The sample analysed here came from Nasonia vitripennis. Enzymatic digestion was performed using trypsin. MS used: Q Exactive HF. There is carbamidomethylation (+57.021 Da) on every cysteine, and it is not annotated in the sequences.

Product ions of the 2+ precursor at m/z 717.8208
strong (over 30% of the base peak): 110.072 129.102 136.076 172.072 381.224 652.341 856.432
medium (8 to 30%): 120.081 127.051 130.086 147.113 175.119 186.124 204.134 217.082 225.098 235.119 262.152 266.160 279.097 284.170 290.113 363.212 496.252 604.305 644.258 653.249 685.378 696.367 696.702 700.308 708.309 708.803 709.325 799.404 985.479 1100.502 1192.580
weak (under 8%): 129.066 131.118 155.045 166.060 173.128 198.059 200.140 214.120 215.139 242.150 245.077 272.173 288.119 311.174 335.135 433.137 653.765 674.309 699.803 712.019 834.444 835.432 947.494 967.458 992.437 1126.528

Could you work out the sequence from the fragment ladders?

The neutral mass calculated from the precursor m/z 717.8208 and charge 2+ is 1433.627 Da.

y series, C-terminal end first, starting from the mass of water plus a proton (19.018):
y1 147.113: +128.095 = K
y2 284.170: +137.057 = H
y3 381.224: +97.054 = P
y4 496.252: +115.028 = D
y 652.341: +156.089 = a gap consistent with R, or G + V
y 799.404: +147.063 = F
y 856.432: +57.028 = G
y 985.479: +129.047 = E
y 1100.502: +115.023 = D
Final y -> MH+: 334.13 = a stretch of undetermined residues

b series, read from the N-terminus, beginning at a proton (1.007):
b2 172.072: +171.065 = a gap consistent with G + N
b3 335.135: +163.063 = Y

Sequence with mass gaps: <gap 171.065>YDEGF<gap 156.089>DPHK.

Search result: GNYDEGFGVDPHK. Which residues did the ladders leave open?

GN weighs 171.064, for the gap of 171.065.
GV weighs 156.090, for the gap of 156.089.
Calculated mass 1433.621 Da; observed 1433.627 Da.

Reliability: 0.99
Fragment matches: y1 at 147.113; y2 at 284.170; y3 at 381.224; y4 at 496.252; y6 at 652.341; y7 at 799.404; y8 at 856.432; y9 at 985.479; y10 at 1100.502; b2 at 172.072; b3 at 335.135; y1-H2O at 129.102; y1-NH3 at 130.086; y2-H2O at 266.160; y3-H2O at 363.212; y9-H2O at 967.458; b2-NH3 at 155.045; b4-NH3 at 433.137; int DE-CO at 217.082; int PH at 235.119; int DE at 245.077; int YD at 279.097; imm(H) at 110.072; imm(F) at 120.081; imm(Y) at 136.076